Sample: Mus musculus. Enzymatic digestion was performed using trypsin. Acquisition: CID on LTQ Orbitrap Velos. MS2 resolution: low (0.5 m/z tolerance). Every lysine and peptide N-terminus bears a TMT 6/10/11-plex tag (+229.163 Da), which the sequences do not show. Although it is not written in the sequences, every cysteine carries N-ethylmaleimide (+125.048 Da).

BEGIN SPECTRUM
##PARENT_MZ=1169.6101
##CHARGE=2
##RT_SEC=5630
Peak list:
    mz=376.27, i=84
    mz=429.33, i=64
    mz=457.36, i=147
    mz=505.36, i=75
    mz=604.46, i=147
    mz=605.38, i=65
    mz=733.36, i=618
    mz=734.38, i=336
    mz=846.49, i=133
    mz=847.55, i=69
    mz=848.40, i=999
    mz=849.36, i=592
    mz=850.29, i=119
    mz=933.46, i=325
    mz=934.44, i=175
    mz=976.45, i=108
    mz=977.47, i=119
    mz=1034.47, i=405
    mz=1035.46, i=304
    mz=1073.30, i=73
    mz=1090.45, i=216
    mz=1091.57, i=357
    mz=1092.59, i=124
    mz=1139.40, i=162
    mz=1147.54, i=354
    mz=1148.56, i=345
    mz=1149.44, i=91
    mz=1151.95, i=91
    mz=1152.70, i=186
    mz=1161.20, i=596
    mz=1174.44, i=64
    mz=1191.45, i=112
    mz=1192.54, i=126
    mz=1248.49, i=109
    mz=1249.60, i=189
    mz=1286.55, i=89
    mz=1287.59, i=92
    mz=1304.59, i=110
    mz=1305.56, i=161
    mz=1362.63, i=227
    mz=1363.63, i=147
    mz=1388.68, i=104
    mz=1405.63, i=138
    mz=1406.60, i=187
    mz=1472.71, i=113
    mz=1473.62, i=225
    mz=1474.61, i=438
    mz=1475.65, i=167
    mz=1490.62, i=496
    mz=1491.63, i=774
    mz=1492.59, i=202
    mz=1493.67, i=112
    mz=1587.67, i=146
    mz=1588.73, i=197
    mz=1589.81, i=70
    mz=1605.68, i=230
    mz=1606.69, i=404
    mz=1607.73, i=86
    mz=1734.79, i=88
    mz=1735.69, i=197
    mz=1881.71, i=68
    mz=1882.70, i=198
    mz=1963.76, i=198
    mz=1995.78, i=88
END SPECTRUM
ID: NLFEDQNTLTSICEK (prob. 0.99)
Modifications: only the fixed ones
Chemical formula: C96[13C]8H166N22[15N]2O34S
Theoretical neutral mass: 2337.1928 Da
Cleavages seen: 12 of 14
Protein match: Exportin-2 (Cse1l, Q9ERK4)
Location: 332-346
Order not fixed by the main ion series: N1-L2, I12-C13
Fragment ions: [(376.27, "y1"), (429.33, "a2"), (457.36, "b2"), (505.36, "y2"), (604.46, "b3"), (605.38, "b3 M+1"), (733.36, "b4 or y3"), (846.49, "y4"), (847.55, "y4 M+1"), (848.40, "b5"), (849.36, "b5 M+1"), (933.46, "y5"), (934.44, "y5 M+1"), (976.45, "b6"), (1034.47, "y6"), (1035.46, "y6 M+1"), (1073.30, "b7-NH3"), (1090.45, "b7"), (1147.54, "y7"), (1174.44, "b8-NH3"), (1191.45, "b8"), (1248.49, "y8"), (1286.55, "b9-H2O"), (1287.59, "b9-NH3"), (1304.59, "b9"), (1362.63, "y9"), (1363.63, "y9 M+1"), (1388.68, "b10-NH3"), (1405.63, "b10"), (1472.71, "y10-H2O"), (1473.62, "y10-NH3"), (1474.61, "b11-H2O"), (1490.62, "y10"), (1587.67, "y11-H2O or b12-H2O"), (1588.73, "b12-NH3 or y11-NH3"), (1605.68, "y11"), (1734.79, "y12"), (1881.71, "y13")]